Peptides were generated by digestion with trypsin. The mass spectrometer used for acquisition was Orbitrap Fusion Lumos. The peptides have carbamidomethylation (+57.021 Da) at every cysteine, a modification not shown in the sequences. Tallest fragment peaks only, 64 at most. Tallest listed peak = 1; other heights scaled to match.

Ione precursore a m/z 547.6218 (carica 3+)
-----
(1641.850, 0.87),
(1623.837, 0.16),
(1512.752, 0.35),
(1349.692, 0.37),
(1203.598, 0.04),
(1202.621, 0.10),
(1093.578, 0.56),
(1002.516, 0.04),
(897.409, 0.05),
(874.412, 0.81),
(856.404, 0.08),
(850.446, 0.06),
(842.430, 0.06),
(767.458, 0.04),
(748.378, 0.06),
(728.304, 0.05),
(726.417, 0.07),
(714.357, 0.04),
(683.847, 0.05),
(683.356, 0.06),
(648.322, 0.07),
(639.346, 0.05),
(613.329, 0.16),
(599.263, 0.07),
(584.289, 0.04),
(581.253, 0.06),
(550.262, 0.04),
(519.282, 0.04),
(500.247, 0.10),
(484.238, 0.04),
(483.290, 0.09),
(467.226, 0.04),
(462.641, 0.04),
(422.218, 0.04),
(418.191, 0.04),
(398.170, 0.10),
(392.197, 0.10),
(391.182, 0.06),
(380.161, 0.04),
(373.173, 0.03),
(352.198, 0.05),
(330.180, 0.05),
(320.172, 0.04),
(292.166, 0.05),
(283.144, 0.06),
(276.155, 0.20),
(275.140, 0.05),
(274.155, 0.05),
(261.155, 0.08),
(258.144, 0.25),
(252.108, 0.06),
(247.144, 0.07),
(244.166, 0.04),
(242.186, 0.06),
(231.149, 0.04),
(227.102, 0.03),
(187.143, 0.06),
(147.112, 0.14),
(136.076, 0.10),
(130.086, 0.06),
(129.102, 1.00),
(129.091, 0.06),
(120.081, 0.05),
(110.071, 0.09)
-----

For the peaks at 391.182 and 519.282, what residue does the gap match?
The difference is 128.100, which corresponds to lysine (K), residue mass 128.095.

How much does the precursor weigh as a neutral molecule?
The calculation (m/z − 1.00728) × 3 returns 1639.844 Da.

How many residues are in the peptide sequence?
13 residues in total.

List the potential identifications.
KYFSLKPEEKDEK (confidence 0.99)

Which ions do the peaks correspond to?
129.102: y1-H2O, 874.412: y7, 1349.692: y11, 1512.752: y12, 258.144: y2-H2O, 276.155: y2, 147.112: y1, 136.076: imm(Y), 398.170: int YFS, 1202.621: y10, 856.404: y7-H2O, 599.263: int PEEKD, 648.322: y5, 391.182: y3, 683.356: b11²⁺, 130.086: y1-NH3, 748.378: y12-NH3²⁺, 274.155: b2-H2O, 639.346: b5, 120.081: imm(F), 728.304: int PEEKDE, 292.166: b2, 275.140: b2-NH3, 484.238: int KPEE, 380.161: int YFS-H2O, 767.458: b6, 1002.516: y8, 519.282: y4, 373.173: y3-H2O

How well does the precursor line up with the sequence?
theoretical_mz=547.6225; error=-1.3 ppm.

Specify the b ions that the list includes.
b2, b5, b6 and b11.

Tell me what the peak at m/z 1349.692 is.
You are looking at y11 at m/z 1349.692, which corresponds to the last 11 residues (FSLKPEEKDEK), charge 1+.